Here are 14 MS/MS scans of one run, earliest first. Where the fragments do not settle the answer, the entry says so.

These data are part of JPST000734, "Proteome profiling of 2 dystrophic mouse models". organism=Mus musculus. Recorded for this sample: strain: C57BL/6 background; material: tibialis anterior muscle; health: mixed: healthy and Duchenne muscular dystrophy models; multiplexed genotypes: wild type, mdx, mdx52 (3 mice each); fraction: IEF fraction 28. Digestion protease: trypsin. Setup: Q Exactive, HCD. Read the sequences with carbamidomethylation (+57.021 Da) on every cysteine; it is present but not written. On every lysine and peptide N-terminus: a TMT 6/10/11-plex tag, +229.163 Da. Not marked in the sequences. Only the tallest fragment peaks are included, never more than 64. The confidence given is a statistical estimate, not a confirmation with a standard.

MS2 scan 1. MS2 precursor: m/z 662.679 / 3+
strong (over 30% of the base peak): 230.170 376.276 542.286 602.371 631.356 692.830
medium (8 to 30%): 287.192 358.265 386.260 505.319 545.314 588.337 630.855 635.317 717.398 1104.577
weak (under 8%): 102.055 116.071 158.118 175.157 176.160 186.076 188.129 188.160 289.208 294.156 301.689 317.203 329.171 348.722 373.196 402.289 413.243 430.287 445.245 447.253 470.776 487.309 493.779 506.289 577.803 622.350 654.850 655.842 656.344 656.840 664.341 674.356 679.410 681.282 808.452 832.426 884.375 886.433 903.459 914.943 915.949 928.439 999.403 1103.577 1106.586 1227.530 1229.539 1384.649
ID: GVPGREE(+14.02)DADDPEK
Est. probability: 70%
Other candidates: GVPGREED(+14.02)ADDPEK - 15%
Peak labels under the best match: 102.055 (immonium E) | 230.170 (whole tag) | 287.192 (b1+) | 301.689 (y3++) | 348.722 (b5++) | 358.265 (a2+) | 376.276 (y1+) | 386.260 (b2+) | 413.243 (b6++) | 487.309 (y2-H2O+) | 505.319 (y2+) | 542.286 (b8++) | 577.803 (b9++) | 602.371 (y3+) | 635.317 (b10++) | 679.410 (b5-NH3+) | 692.830 (b11++) | 717.398 (y4+) | 808.452 (b6-NH3+) | 832.426 (y5+) | 886.433 (y6-NH3+) | 903.459 (y6+) | 1384.649 (b11+)

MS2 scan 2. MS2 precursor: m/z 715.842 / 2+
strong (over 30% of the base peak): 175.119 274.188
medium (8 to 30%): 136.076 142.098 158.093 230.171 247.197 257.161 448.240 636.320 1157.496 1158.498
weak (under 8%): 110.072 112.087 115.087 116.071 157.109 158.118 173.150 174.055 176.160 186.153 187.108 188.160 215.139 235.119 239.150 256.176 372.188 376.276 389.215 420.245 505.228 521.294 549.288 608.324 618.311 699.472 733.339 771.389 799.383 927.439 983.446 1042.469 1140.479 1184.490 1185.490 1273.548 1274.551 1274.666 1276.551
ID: W(+31.99)TSYQDDVR
Est. probability: 90%
Mods: dioxidation on W1
Cleavages seen: 8 of 8
Peak labels: 112.087 (immonium R-NH3) | 136.076 (immonium Y) | 157.109 (y1-H2O+) | 158.093 (y1-NH3+) | 175.119 (y1+) | 230.171 (whole tag) | 256.176 (y2-H2O+) | 257.161 (y2-NH3+) | 274.188 (y2+) | 372.188 (y3-NH3+) | 389.215 (y3+) | 420.245 (a1+) | 448.240 (b1+) | 521.294 (a2+) | 549.288 (b2+) | 608.324 (a3+) | 618.311 (b3-H2O+) | 636.320 (b3+) | 771.389 (a4+) | 799.383 (b4+) | 927.439 (b5+) | 983.446 (y8+) | 1042.469 (b6+) | 1140.479 (b7-NH3+) | 1157.496 (b7+) | 1158.498 (b7+ iso1)

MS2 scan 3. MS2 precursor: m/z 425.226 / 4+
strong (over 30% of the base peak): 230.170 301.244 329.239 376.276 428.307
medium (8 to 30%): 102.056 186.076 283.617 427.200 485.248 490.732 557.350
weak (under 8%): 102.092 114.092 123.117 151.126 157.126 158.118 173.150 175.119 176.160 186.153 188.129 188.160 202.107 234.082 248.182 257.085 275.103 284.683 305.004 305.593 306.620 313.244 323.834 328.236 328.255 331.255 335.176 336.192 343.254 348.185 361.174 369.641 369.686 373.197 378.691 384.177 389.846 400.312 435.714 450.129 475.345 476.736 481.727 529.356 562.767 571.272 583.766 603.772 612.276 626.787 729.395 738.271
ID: VVEGDVNEGGVK, carrying a calcium ion in place of two protons (+37.947 Da) at an undetermined site
Est. probability: 90%
Peak labels: 102.056 (immonium E) | 230.170 (whole tag) | 301.244 (a1+) | 329.239 (b1+) | 369.686 (y5-H2O++) | 376.276 (y1+) | 378.691 (y5++) | 400.312 (a2+) | 427.200 (y6-NH3++) | 428.307 (b2+) | 435.714 (y6++) | 475.345 (y2+) | 476.736 (y7-NH3++) | 485.248 (y7++) | 529.356 (a3+) | 557.350 (b3+) | 571.272 (y9++) | 626.787 (y10-H2O++) | 729.395 (b5+)

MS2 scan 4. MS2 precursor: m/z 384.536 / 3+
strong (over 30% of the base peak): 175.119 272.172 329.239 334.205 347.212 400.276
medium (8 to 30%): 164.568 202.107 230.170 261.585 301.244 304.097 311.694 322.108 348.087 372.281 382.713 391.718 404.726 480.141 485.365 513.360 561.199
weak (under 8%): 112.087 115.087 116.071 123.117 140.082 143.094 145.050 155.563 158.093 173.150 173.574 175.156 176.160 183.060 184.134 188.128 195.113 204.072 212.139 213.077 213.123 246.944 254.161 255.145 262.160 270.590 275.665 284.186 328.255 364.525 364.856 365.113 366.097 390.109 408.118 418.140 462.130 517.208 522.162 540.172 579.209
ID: VAIVDDPR, carrying a calcium ion in place of two protons (+37.947 Da) at an undetermined site
Est. probability: 90%
Peak labels: 112.087 (immonium R-NH3) | 158.093 (y1-NH3+) | 175.119 (y1+) | 204.072 (y3-H2O++) | 213.077 (y3++) | 230.170 (whole tag) | 254.161 (y2-H2O+) | 255.145 (y2-NH3+) | 261.585 (y4-H2O++) | 270.590 (y4++) | 272.172 (y2+) | 301.244 (a1+) | 329.239 (b1+) | 372.281 (a2+) | 400.276 (b2+) | 408.118 (y3-NH3+) | 485.365 (a3+) | 513.360 (b3+) | 522.162 (y4-H2O+) | 540.172 (y4+)

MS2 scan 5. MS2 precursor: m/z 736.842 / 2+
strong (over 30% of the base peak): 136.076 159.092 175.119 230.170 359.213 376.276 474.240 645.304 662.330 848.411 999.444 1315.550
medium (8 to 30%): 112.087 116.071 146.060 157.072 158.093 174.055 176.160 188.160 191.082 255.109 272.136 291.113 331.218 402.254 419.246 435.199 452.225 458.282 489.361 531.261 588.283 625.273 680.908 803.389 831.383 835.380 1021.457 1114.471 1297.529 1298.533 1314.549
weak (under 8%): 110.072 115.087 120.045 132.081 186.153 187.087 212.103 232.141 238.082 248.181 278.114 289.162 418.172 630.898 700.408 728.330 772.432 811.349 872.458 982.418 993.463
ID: EDGGGWW(+3.99)YNR
Est. probability: 80%
Other candidates: EDGGGW(+3.99)WYNR - 10%
Peak labels under the best match: 112.087 (immonium R-NH3) | 136.076 (immonium Y) | 158.093 (y1-NH3+) | 159.092 (immonium W) | 175.119 (y1+) | 230.170 (whole tag) | 272.136 (y2-NH3+) | 278.114 (internal-YN) | 289.162 (y2+) | 331.218 (a1+) | 359.213 (b1+) | 435.199 (y3-NH3+) | 452.225 (y3+) | 474.240 (b2+) | 531.261 (b3+) | 588.283 (b4+) | 625.273 (y4-NH3+) | 645.304 (b5+) | 728.330 (parent-NH3++) | 803.389 (a6+) | 811.349 (y5-NH3+) | 831.383 (b6+) | 982.418 (y8-NH3+) | 993.463 (a7+) | 999.444 (y8+) | 1021.457 (b7+) | 1114.471 (y9+)

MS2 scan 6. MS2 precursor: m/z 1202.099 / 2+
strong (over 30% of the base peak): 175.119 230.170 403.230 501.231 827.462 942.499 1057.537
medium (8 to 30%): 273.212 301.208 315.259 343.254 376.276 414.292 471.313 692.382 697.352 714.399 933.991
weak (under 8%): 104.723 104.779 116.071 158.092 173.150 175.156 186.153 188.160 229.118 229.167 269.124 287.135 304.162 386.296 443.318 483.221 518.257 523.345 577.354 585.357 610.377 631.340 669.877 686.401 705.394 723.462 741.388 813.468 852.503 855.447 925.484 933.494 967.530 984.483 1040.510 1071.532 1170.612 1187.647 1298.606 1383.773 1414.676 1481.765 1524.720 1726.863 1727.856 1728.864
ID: ALYDYEGQEHDELSFK as its M+1 isotope
Est. probability: 99%
Mods: only the fixed ones
Cleavages seen: 13 of 15
Peak labels: 230.170 (whole tag) | 273.212 (a1+) | 301.208 (b1+) | 376.276 (y1+) | 386.296 (a2+) | 414.292 (b2+) | 523.345 (y2+) | 577.354 (b3+) | 610.377 (y3+) | 692.382 (b4+) | 723.462 (y4+) | 852.503 (y5+) | 855.447 (b5+) | 967.530 (y6+) | 984.483 (b6+) | 1298.606 (b9+)

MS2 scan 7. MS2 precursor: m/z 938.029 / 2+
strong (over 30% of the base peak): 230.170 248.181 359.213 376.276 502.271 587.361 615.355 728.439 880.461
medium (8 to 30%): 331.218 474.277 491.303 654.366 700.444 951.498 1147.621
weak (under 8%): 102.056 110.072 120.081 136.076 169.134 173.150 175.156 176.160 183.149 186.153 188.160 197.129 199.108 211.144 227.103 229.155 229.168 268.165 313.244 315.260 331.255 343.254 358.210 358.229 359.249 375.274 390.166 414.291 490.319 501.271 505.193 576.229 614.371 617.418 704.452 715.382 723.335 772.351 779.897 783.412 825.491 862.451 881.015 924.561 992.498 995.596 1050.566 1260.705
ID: EE(+14.02)IIPVAPEYDK
Est. probability: 90%
Mods: methylation on E2
Cleavages seen: 11 of 11
Peak labels: 102.056 (immonium E) | 136.076 (immonium Y) | 169.134 (internal-PV-CO) | 183.149 (internal-IP-CO) | 197.129 (internal-PV) | 199.108 (internal-PE-CO) | 211.144 (internal-IP) | 227.103 (internal-PE) | 230.170 (whole tag) | 268.165 (internal-PVA) | 331.218 (a1+) | 359.213 (b1+) | 359.249 (y1-NH3+) | 376.276 (y1+) | 390.166 (internal-PEY) | 474.277 (a2+) | 491.303 (y2+) | 502.271 (b2+) | 505.193 (internal-PEYD) | 587.361 (a3+) | 615.355 (b3+) | 654.366 (y3+) | 700.444 (a4+) | 728.439 (b4+) | 783.412 (y4+) | 825.491 (b5+) | 862.451 (y5-H2O+) | 880.461 (y5+) | 924.561 (b6+) | 951.498 (y6+) | 995.596 (b7+) | 1050.566 (y7+) | 1147.621 (y8+) | 1260.705 (y9+)

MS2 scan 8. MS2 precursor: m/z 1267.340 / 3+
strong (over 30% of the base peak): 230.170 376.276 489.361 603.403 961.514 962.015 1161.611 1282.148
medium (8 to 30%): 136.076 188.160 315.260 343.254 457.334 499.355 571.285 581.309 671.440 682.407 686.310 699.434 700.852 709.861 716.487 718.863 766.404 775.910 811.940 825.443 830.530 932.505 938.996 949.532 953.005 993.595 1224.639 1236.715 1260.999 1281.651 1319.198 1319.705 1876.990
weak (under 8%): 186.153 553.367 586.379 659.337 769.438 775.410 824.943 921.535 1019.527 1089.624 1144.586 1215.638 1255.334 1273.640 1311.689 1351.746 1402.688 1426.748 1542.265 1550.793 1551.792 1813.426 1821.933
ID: IRAESYPDSSTLVIDVAERDDSGVYNINLK as its M+2 isotope
Est. probability: 99%
Mods: only the fixed ones
Cleavages seen: 18 of 29
Peak labels: 136.076 (immonium Y) | 230.170 (whole tag) | 315.260 (a1+) | 343.254 (b1+) | 376.276 (y1+) | 489.361 (y2+) | 499.355 (b2+) | 553.367 (b3-NH3+) | 581.309 (b8++) | 586.379 (y3-NH3+) | 603.403 (y3+) | 659.337 (b10-H2O++) | 671.440 (a4+) | 682.407 (b4-NH3+) | 699.434 (b4+) | 709.861 (b11-H2O++) | 716.487 (y4+) | 718.863 (b11++) | 766.404 (b12-H2O++) | 769.438 (b5-NH3+) | 775.410 (b12++) | 775.910 (b12++ iso1) | 811.940 (y12++) | 824.943 (b13++) | 825.443 (b13++ iso1) | 830.530 (y5+) | 921.535 (a6+) | 932.505 (b6-NH3+) | 938.996 (b15++) | 949.532 (b6+) | 953.005 (y15-NH3++) | 961.514 (y15++) | 962.015 (y15++ iso1) | 993.595 (y6+) | 1144.586 (b8-NH3+) | 1161.611 (b8+) | 1236.715 (y9+) | 1260.999 (parent-NH3+++) | 1281.651 (b21++) | 1282.148 (b21++ iso1) | 1319.198 (y22++) | 1319.705 (y22++ iso1) | 1351.746 (y10+) | 1876.990 (b15+)

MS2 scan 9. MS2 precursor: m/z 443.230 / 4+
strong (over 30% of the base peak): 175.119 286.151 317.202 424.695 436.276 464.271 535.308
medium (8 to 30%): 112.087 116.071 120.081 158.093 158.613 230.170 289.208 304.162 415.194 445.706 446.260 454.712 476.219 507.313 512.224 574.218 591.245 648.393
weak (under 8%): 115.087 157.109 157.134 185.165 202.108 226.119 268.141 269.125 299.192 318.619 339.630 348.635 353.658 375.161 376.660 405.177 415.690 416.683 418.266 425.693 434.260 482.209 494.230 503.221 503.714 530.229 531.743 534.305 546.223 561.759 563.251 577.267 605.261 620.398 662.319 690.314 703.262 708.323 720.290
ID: SFAIVDVIPQEER, carrying a calcium ion in place of two protons (+37.947 Da) at an undetermined site
Est. probability: 90%
Peak labels: 112.087 (immonium R-NH3) | 120.081 (immonium F) | 157.109 (y1-H2O+) | 158.093 (y1-NH3+) | 175.119 (y1+) | 226.119 (internal-PQ) | 230.170 (whole tag) | 286.151 (y2-H2O+) | 289.208 (a1+) | 304.162 (y2+) | 317.202 (b1+) | 339.630 (y5-H2O++) | 348.635 (y5++) | 405.177 (y6++) | 436.276 (a2+) | 445.706 (y7-H2O++) | 446.260 (b2-H2O+) | 454.712 (y7++) | 464.271 (b2+) | 503.221 (y8-H2O++) | 503.714 (y8-NH3++) | 507.313 (a3+) | 512.224 (y8++) | 535.308 (b3+) | 561.759 (y9++) | 620.398 (a4+) | 648.393 (b4+)

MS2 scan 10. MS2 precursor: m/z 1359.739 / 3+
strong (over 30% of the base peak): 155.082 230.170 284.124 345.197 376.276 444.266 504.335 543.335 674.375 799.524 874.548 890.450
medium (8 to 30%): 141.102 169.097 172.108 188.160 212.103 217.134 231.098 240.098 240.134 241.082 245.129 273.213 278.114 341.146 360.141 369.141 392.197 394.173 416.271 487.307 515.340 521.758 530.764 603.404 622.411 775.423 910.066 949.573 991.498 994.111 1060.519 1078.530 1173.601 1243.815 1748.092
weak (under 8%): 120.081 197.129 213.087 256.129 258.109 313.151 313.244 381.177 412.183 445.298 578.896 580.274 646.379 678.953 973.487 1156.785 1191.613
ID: DVVMTDTSITEEQAGPGEPAAPFFISKPVVQK as its M+1 isotope
Est. probability: 98%
Mods: only the fixed ones
Cleavages seen: 19 of 31
Peak labels: 120.081 (immonium F) | 141.102 (internal-PA-CO) | 155.082 (internal-GP) | 169.097 (internal-PA) | 197.129 (internal-PV) | 212.103 (internal-GPG) | 213.087 (internal-TE-H2O) | 217.134 (internal-PF-CO) | 230.170 (whole tag) | 231.098 (internal-TE) | 240.098 (internal-EQ-H2O) | 240.134 (internal-PAA) | 245.129 (internal-PF) | 258.109 (internal-EQ) | 284.124 (internal-PGE) | 341.146 (internal-GPGE) | 345.197 (b1+) | 360.141 (internal-TEE) | 376.276 (y1+) | 381.177 (internal-PGEP) | 392.197 (internal-PFF) | 416.271 (a2+) | 444.266 (b2+) | 445.298 (internal-SK) | 487.307 (y2-NH3+) | 504.335 (y2+) | 515.340 (a3+) | 543.335 (b3+) | 578.896 (y6++) | 603.404 (y3+) | 622.411 (y7++) | 646.379 (a4+) | 674.375 (b4+) | 678.953 (y8++) | 775.423 (b5+) | 799.524 (y5+) | 874.548 (y11++) | 890.450 (b6+) | 910.066 (y12++) | 949.573 (internal-PFFISK) | 973.487 (b7-H2O+) | 991.498 (b7+) | 994.111 (y14++) | 1060.519 (b8-H2O+) | 1078.530 (b8+) | 1156.785 (y6+) | 1173.601 (b9-H2O+) | 1191.613 (b9+) | 1243.815 (y7+) | 1748.092 (y11+)

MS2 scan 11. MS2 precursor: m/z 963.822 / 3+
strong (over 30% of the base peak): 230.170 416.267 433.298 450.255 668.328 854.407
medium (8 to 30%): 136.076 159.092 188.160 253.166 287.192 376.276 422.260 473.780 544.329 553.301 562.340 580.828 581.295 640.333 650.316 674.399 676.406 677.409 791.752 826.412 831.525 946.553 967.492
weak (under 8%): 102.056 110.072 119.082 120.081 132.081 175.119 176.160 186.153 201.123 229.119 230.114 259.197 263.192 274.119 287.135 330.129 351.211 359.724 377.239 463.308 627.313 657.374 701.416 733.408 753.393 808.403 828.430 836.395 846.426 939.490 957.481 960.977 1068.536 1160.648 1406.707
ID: GYMSWITQGEVMDVDDLREGK as its M+2 isotope
Est. probability: 99%
Mods: only the fixed ones
Cleavages seen: 17 of 20
Peak labels: 102.056 (immonium E) | 136.076 (immonium Y) | 159.092 (immonium W) | 201.123 (internal-EV-CO) | 229.119 (internal-EV) | 230.114 (internal-TQ) | 230.170 (whole tag) | 259.197 (a1+) | 274.119 (internal-SW) | 287.135 (internal-TQG) | 287.192 (b1+) | 330.129 (internal-DVD) | 351.211 (y4-NH3++) | 359.724 (y4++) | 376.276 (y1+) | 416.267 (y5++) | 422.260 (a2+) | 433.298 (y2+) | 450.255 (b2+) | 473.780 (y6++) | 544.329 (y3-H2O+) | 553.301 (a3+) | 562.340 (y3+) | 580.828 (y8++) | 581.295 (b3+) | 640.333 (a4+) | 650.316 (b4-H2O+) | 668.328 (b4+) | 701.416 (y4-NH3+) | 753.393 (y11++) | 826.412 (a5+) | 831.525 (y5+) | 836.395 (b5-H2O+) | 846.426 (y13++) | 854.407 (b5+) | 939.490 (a6+) | 946.553 (y6+) | 957.481 (parent-NH3+++) | 960.977 (y15++) | 967.492 (b6+) | 1068.536 (b7+) | 1160.648 (y8+) | 1406.707 (y10+)

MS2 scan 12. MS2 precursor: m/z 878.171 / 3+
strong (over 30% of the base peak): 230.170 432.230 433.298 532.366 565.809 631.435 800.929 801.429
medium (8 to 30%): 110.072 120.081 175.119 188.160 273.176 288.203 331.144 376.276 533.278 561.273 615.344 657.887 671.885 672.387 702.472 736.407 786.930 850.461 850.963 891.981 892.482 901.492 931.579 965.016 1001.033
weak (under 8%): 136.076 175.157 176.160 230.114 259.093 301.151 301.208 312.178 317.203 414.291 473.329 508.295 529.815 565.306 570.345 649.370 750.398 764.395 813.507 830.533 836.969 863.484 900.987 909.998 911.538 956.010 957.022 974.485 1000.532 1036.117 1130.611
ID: SDEPKDVIEEVTQAVVGK as its M+2 isotope
Est. probability: 99%
Mods: only the fixed ones
Cleavages seen: 16 of 17
Peak labels: 230.114 (internal-TQ) | 230.170 (whole tag) | 259.093 (internal-EE) | 301.151 (internal-TQA) | 317.203 (b1+) | 376.276 (y1+) | 432.230 (b2+) | 433.298 (y2+) | 508.295 (b5++) | 532.366 (y3+) | 533.278 (a3+) | 561.273 (b3+) | 565.809 (b6++) | 570.345 (internal-PKD) | 615.344 (b7++) | 631.435 (y4+) | 671.885 (b8++) | 672.387 (b8++ iso1) | 702.472 (y5+) | 736.407 (b9++) | 800.929 (b10++) | 801.429 (b10++ iso1) | 813.507 (y6-NH3+) | 830.533 (y6+) | 850.461 (b11++) | 850.963 (b11++ iso1) | 891.981 (b12-H2O++) | 892.482 (b12-H2O++ iso1) | 900.987 (b12++) | 901.492 (b12++ iso1) | 911.538 (internal-PKDVIE) | 931.579 (y7+) | 956.010 (b13-H2O++) | 965.016 (b13++) | 1000.532 (b14++) | 1001.033 (b14++ iso1) | 1130.611 (b6+)

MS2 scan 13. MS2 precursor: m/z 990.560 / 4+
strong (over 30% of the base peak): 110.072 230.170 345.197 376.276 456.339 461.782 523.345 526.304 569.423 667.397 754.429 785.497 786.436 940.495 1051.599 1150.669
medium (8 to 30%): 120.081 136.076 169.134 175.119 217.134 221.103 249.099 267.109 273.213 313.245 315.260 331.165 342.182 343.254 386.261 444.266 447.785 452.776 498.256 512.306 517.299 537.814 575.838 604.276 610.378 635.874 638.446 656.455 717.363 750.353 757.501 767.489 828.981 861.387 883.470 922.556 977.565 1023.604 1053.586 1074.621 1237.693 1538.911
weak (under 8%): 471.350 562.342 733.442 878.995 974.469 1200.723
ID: LILSEHEVPPFFDLKPVSVDLALGESGSFK as its M+1 isotope
Est. probability: 99%
Mods: only the fixed ones
Cleavages seen: 17 of 29
Peak labels: 110.072 (immonium H) | 120.081 (immonium F) | 230.170 (whole tag) | 249.099 (internal-EH-H2O) | 267.109 (internal-EH) | 315.260 (a1+) | 342.182 (internal-PPF) | 343.254 (b1+) | 376.276 (y1+) | 452.776 (b6-H2O++) | 456.339 (b2+) | 461.782 (b6++) | 471.350 (internal-LK) | 498.256 (internal-PVSVD) | 517.299 (b7-H2O++) | 523.345 (y2+) | 526.304 (b7++) | 569.423 (b3+) | 575.838 (b8++) | 604.276 (internal-PPFFD) | 610.378 (y3+) | 638.446 (b4-H2O+) | 656.455 (b4+) | 667.397 (y4+) | 717.363 (internal-PPFFDL) | 733.442 (internal-FDLK) | 754.429 (y5+) | 757.501 (a5+) | 767.489 (b5-H2O+) | 785.497 (b5+) | 883.470 (y6+) | 922.556 (b6+) | 940.495 (y7+) | 977.565 (internal-PFFDLK) | 1023.604 (a7+) | 1051.599 (b7+) | 1053.586 (y8+) | 1150.669 (b8+) | 1237.693 (y10+)

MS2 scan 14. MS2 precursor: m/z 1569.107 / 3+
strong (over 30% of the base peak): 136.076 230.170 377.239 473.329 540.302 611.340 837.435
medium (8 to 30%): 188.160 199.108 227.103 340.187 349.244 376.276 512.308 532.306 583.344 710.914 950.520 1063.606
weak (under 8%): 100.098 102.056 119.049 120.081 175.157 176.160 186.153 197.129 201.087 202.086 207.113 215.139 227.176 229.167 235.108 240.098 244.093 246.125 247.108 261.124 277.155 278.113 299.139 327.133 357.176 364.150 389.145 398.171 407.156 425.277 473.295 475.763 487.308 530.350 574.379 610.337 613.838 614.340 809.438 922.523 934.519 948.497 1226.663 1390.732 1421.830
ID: FYAPELLYYAEQYNEILTQCCAEADKESCLTPK
Est. probability: 90%
Mods: only the fixed ones
Cleavages seen: 12 of 32
Peak labels: 102.056 (immonium E) | 120.081 (immonium F) | 136.076 (immonium Y) | 197.129 (internal-LT-H2O) | 199.108 (internal-TP) | 201.087 (internal-AE) | 207.113 (internal-YA-CO) | 215.139 (internal-LT) | 227.103 (internal-PE) | 227.176 (internal-LL) | 230.170 (whole tag) | 235.108 (internal-YA) | 244.093 (internal-NE) | 277.155 (internal-LY) | 278.113 (internal-YN) | 299.139 (internal-YY-CO) | 327.133 (internal-YY) | 340.187 (internal-PEL) | 349.244 (a1+) | 357.176 (internal-NEI) | 364.150 (internal-YAE) | 376.276 (y1+) | 377.239 (b1+) | 389.145 (internal-YNE-H2O) | 398.171 (internal-YYA) | 407.156 (internal-YNE) | 473.295 (internal-DK) | 473.329 (y2+) | 487.308 (internal-KE) | 512.308 (a2+) | 540.302 (b2+) | 574.379 (y3+) | 583.344 (a3+) | 611.340 (b3+) | 710.914 (y8++) | 809.438 (a5+) | 837.435 (b5+) | 922.523 (a6+) | 934.519 (y6+) | 950.520 (b6+) | 1063.606 (b7+) | 1226.663 (b8+)